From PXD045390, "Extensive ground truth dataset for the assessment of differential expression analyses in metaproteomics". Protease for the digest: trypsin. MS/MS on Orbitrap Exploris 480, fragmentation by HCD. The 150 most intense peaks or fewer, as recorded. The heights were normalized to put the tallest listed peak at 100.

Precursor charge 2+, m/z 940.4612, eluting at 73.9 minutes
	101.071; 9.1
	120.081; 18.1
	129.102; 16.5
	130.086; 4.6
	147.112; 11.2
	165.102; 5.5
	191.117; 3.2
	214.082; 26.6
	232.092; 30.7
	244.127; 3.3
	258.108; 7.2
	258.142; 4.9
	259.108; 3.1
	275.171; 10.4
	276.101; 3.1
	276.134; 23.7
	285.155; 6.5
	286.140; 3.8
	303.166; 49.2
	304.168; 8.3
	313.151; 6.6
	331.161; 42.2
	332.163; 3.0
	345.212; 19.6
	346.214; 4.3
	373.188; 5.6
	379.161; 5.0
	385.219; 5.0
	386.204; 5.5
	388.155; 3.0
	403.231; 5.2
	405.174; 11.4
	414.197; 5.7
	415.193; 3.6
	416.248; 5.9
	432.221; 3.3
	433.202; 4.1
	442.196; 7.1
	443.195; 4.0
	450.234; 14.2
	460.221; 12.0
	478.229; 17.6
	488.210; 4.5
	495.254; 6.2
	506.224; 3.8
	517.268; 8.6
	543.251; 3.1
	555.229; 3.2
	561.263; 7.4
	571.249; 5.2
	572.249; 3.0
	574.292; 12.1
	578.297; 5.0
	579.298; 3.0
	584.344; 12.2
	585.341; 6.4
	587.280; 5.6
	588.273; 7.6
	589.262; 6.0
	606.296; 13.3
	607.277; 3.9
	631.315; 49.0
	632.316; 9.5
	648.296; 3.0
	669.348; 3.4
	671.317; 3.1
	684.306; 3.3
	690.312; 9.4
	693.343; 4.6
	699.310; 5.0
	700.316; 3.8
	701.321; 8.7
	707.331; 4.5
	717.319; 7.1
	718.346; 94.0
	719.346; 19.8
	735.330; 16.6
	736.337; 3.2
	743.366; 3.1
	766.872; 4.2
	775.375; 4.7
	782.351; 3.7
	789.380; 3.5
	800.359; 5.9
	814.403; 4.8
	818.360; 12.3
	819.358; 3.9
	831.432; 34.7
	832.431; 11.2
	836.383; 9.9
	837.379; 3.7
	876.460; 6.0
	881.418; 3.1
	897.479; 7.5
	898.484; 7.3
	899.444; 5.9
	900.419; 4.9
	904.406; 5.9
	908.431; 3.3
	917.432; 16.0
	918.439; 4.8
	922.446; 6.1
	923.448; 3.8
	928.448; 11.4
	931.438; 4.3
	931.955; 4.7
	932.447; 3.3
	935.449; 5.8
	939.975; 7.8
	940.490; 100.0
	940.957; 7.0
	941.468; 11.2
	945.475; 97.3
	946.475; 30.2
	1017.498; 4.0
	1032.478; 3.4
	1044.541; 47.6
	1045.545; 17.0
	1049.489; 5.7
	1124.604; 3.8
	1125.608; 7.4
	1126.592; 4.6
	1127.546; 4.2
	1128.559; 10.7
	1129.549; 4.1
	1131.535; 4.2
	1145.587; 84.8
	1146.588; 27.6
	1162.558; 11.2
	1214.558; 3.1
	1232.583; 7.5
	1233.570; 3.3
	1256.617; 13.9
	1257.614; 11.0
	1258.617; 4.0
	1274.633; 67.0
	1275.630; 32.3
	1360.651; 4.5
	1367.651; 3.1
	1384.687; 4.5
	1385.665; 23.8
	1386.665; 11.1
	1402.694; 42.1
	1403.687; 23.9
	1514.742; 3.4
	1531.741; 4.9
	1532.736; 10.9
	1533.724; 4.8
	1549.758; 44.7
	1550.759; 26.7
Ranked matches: {"SSGVFQETVNLSGGNQQK": "99%"}
Molecular formula: C78H126N24O30; Matched intensity: 74%; Backbone bonds with an ion: 15 of 17; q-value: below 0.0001; Precursor neutral mass: 1878.908 Da; Stretches of unproven order: S1-G3
Ion assignments:
- 101.071: immonium Q
- 120.081: immonium F
- 129.102: y(1)-H2O
- 130.086: y(1)-NH3
- 147.112: y(1)
- 214.082: b(3)-H2O
- 232.092: b(3)
- 244.127: SGV internal
- 258.108: QE internal
- 258.142: y(2)-NH3
- 275.171: y(2)
- 276.134: FQ internal
- 303.166: a(4)
- 304.168: GVF internal
- 313.151: b(4)-H2O
- 331.161: b(4)
- 332.163: b(4) isotope
- 385.219: y(3)-H2O
- 386.204: y(3)-NH3
- 403.231: y(3)
- 405.174: FQE internal
- 432.221: GVFQ internal
- 450.234: a(5)
- 460.221: b(5)-H2O
- 478.229: b(5)
- 506.224: FQET internal
- 517.268: y(4)
- 574.292: y(5)
- 588.273: b(6)-H2O
- 589.262: b(6)-NH3
- 631.315: y(6)
- 632.316: y(6) isotope
- 701.321: y(7)-NH3
- 707.331: a(7)
- 717.319: b(7)-H2O
- 718.346: y(7)
- 719.346: y(7) isotope
- 735.330: b(7)
- 736.337: b(7) isotope
- 766.872: y(14)-NH3++
- 814.403: y(8)-NH3
- 818.360: b(8)-H2O
- 819.358: b(8)-H2O isotope
- 831.432: y(8)
- 832.431: y(8) isotope
- 836.383: b(8)
- 837.379: b(8) isotope
- 917.432: b(9)-H2O
- 918.439: b(9)-H2O isotope
- 928.448: y(9)-NH3
- 931.955: p-NH3++
- 935.449: b(9)
- 945.475: y(9)
- 946.475: y(9) isotope
- 1044.541: y(10)
- 1045.545: y(10) isotope
- 1049.489: b(10)
- 1128.559: y(11)-NH3
- 1145.587: y(11)
- 1146.588: y(11) isotope
- 1232.583: b(12)-NH3
- 1256.617: y(12)-H2O
- 1257.614: y(12)-H2O isotope
- 1258.617: y(12)-H2O 2nd isotope
- 1274.633: y(12)
- 1275.630: y(12) isotope
- 1384.687: y(13)-H2O
- 1385.665: y(13)-NH3
- 1386.665: y(13)-NH3 isotope
- 1402.694: y(13)
- 1403.687: y(13) isotope
- 1531.741: y(14)-H2O
- 1532.736: y(14)-NH3
- 1549.758: y(14)
- 1550.759: y(14) isotope
Probable second peptide in the scan: M[Oxidation]IQMQTNLDVADNSGAR (2+, m/z 940.43): y(7) 690.312, y(8) 789.380, y(9) 904.406, y(10) 1017.498, y(11) 1131.535, y(13) 1360.651